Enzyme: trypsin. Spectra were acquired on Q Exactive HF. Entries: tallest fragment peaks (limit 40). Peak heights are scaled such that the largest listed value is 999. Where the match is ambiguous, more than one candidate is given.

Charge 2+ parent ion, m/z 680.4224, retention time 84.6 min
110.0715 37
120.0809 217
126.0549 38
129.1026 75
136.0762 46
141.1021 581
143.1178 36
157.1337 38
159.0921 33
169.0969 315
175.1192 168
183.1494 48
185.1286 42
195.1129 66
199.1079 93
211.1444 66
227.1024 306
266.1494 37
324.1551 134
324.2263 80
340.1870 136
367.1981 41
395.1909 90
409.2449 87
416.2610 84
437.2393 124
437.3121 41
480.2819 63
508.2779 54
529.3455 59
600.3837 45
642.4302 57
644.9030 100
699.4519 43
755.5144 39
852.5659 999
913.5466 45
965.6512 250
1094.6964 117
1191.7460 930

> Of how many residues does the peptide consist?
It contains 13 residues.

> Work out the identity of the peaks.
175.1192 [y1+ +R] | 416.2610 [y4+ +GIA] | 529.3455 [y5+ +L] | 642.4302 [y6+ +L] | 755.5144 [y7+ +L] | 852.5659 [y8+ +P] | 965.6512 [y9+ +L] | 1094.6964 [y10+ +E] | 1191.7460 [y11+ +P] | 644.9030 [y12++ +P] | 169.0969 [b2+ +AP] | 266.1494 [b3+ +P] | 395.1909 [b4+ +E] | 508.2779 [b5+ +L] | 141.1021 [a2+] | 367.1981 [a4+] | 480.2819 [a5+] | 157.1337 [int(IA-CO)] | 183.1494 [int(LP-CO)] | 185.1286 [int(IA)] | 195.1129 [int(PP)] | 199.1079 [int(PE-CO)] | 211.1444 [int(LP)] | 227.1024 [int(PE)] | 324.1551 [int(PPE)] | 324.2263 [int(LPL)] | 340.1870 [int(PEL)] | 437.2393 [int(PPEL)] | 437.3121 [int(LPLL)]

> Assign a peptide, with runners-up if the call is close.
APPELPLLLGIAR 99%

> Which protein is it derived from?
Soluble lytic murein transglycosylase (SAMN04488557_1038, A0A1I7N1S0, Hyphomicrobium facile), residues 560 to 572.